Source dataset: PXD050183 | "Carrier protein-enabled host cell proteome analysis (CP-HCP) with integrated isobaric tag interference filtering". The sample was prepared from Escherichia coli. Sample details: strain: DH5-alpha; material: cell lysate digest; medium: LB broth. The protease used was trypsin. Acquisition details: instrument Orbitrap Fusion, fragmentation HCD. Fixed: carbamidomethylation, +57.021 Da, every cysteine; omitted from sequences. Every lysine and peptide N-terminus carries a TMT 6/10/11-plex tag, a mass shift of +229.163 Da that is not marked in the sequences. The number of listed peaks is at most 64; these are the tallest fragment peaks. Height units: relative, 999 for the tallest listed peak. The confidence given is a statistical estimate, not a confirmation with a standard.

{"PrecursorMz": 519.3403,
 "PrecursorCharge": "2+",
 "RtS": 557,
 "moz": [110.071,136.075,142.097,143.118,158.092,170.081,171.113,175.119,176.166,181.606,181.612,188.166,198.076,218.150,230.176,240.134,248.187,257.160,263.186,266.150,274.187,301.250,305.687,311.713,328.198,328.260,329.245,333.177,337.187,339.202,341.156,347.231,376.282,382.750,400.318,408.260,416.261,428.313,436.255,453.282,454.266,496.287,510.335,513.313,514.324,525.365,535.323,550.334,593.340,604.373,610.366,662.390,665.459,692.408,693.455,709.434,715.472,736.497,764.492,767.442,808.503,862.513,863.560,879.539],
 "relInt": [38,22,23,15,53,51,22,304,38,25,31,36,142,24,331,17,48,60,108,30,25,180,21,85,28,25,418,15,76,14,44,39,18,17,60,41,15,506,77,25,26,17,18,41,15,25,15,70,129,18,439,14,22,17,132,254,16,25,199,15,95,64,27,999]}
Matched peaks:
175.119 y1+
274.187 y2+
416.261 y4+
513.313 y5+
257.160 y5++
610.366 y6+
305.687 y6++
709.434 y7+
693.455 b5+
764.492 b6+
863.560 b7+
158.092 y1-NH3+
328.198 y3-NH3+
496.287 y5-NH3+
593.340 y6-NH3+
692.408 y7-NH3+
510.335 prec-H2O++
143.118 int. AV-CO
171.113 int. AV
240.134 int. PAA
266.150 int. PPA
337.187 int. PPAA
339.202 int. PAAV
436.255 int. PPAAV
Best candidate: VVPPAAVR
Conf.: 99%
Formula: C45[13C]4H85N12[15N]O11
Theoretical neutral mass: 1036.6596 Da
Explained intensity: 35%
Cleavages seen: 7 of 7
Source protein: 2,3,4,5-tetrahydropyridine-2,6-dicarboxylate N-succinyltransferase (dapD, Q8X8Y7)
Residues: 105-112
Observed mass: 1036.666 Da